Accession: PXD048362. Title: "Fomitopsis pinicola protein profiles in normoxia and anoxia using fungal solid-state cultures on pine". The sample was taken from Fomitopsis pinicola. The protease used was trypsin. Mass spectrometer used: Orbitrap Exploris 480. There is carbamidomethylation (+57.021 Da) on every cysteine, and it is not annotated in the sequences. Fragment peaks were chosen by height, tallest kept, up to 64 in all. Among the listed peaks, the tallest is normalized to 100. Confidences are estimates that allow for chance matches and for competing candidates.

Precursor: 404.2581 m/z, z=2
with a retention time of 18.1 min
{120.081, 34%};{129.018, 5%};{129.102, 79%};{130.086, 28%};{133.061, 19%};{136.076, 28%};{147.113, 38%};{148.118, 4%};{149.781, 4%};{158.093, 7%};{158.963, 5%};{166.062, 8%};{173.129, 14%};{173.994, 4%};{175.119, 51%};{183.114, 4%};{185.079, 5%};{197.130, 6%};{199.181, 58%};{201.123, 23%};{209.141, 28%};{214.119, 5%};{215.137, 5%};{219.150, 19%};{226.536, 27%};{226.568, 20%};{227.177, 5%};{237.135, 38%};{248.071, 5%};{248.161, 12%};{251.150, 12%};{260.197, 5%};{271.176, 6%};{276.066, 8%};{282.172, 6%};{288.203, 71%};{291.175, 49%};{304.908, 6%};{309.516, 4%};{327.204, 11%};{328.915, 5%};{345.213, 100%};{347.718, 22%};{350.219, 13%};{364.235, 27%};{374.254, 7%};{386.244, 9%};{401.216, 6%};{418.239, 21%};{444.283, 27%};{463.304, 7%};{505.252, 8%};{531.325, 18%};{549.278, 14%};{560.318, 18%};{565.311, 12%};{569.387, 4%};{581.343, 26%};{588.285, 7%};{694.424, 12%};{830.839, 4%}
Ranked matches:
1. IIHVPTK (fairly confident)
2. LIHVPTK (doubtful)
Modified residues: none
Calculated mass: 806.5014 Da
Precursor error: +0.3 ppm
Share of listed intensity explained: 46%
Measured neutral mass: 806.502 Da
Order not shown by the fragments: none
Peak annotations (top candidate): y(1) at 147.113, y(2) at 248.161, y(3) at 345.213, y(4) at 444.283, y(5) at 581.343, y(5)(2+) at 291.175, y(6) at 694.424, y(6)(2+) at 347.718, b(2) at 227.177, b(3) at 364.235, b(4) at 463.304, y(1)-H2O at 129.102, y(1)-NH3 at 130.086, y(3)-H2O at 327.204, y(5)-H2O(2+) at 282.172, a(2) at 199.181, int IHV at 350.219, y(1) isotope at 148.118